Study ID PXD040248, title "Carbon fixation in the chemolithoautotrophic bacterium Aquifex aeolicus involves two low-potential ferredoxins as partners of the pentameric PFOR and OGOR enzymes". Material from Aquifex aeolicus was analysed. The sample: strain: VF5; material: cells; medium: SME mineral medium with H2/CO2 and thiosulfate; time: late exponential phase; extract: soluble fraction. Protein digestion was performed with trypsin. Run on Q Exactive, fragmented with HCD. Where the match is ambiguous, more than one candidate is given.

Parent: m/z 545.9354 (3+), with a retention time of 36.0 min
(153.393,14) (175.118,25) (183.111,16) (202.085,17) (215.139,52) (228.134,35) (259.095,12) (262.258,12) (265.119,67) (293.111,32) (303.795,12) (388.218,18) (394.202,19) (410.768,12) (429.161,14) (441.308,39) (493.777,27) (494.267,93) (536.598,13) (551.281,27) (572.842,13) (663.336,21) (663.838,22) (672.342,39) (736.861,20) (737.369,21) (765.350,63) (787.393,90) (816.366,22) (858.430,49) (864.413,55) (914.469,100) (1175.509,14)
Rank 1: YEEIDKAPEEKER, very high
Mods: none | Elemental formula: C70H110N18O27 | Error: +3.4 ppm | Bonds covered: 6 of 12 | Source protein: Elongation factor Tu (tufA, O66429) | Residues: 51-63 | Organism: Aquifex aeolicus | Order not fixed by the main ion series: E3-I4, D5-K6, P8-E12
Ion assignments:
175.118 → y1
787.393 → y6
394.202 → y6++
858.430 → y7
551.281 → y9++
672.342 → y11++
736.861 → y12++
293.111 → b2
663.336 → y11-H2O++
663.838 → y11-NH3++
265.119 → a2
737.369 → y12++ 13C